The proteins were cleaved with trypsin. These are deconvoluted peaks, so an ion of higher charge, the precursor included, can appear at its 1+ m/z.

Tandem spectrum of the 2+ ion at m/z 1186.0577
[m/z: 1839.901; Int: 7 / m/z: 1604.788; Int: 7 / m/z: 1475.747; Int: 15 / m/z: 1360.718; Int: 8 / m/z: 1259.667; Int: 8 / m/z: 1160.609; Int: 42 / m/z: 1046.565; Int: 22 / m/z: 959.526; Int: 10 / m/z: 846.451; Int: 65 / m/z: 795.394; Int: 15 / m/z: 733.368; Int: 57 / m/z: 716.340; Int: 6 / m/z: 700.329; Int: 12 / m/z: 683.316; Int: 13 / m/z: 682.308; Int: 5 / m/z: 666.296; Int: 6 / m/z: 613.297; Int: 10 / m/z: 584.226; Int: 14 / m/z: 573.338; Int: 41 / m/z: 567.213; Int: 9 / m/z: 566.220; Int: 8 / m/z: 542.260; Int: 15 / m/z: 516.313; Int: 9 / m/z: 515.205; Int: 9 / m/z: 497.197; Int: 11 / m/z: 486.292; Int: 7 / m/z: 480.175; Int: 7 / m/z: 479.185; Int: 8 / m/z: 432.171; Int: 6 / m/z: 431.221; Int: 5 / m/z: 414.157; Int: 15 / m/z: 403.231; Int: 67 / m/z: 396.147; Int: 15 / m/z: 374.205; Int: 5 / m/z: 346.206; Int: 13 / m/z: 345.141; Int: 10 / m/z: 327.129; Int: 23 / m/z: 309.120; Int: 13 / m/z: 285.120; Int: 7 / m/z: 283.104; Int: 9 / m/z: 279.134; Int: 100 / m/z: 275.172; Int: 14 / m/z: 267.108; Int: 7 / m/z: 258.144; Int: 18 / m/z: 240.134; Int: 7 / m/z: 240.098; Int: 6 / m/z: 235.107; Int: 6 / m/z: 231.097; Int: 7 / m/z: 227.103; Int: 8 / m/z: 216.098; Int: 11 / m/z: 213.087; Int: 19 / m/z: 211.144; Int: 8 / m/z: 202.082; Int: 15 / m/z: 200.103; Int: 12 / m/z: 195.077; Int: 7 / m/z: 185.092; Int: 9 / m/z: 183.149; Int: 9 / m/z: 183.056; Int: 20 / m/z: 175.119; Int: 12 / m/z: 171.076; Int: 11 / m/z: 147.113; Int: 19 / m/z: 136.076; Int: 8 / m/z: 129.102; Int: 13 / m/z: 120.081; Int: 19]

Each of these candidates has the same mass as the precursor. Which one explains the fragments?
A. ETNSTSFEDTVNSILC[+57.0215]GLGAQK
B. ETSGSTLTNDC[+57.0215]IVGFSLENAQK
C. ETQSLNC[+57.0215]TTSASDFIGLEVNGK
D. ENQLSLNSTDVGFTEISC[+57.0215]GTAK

ETNSTSFEDTVNSILC[+57.0215]GLGAQK (A). Counting the matched b and y ions gives 18 for A, 4 for B, 2 for C and 1 for D.

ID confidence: 99%
Annotation: imm(F) at 120.081, y1-18 at 129.102, y1 at 147.113, int AQ at 200.103, int NS at 202.082, b2-18 at 213.087, int TN at 216.098, b2 at 231.097, int SF at 235.107, y2-17 at 258.144, y2 at 275.172, b3-18 at 327.129, b3 at 345.141, y3 at 346.206, y4 at 403.231, b4-18 at 414.157, b4 at 432.171, b5-18 at 515.205, y5 at 516.313, y6 at 573.338, y7-17 at 716.340, y7 at 733.368, y8 at 846.451, y9 at 959.526, y10 at 1046.565, y11 at 1160.609, y12 at 1259.667, y13 at 1360.718, y14 at 1475.747, y15 at 1604.788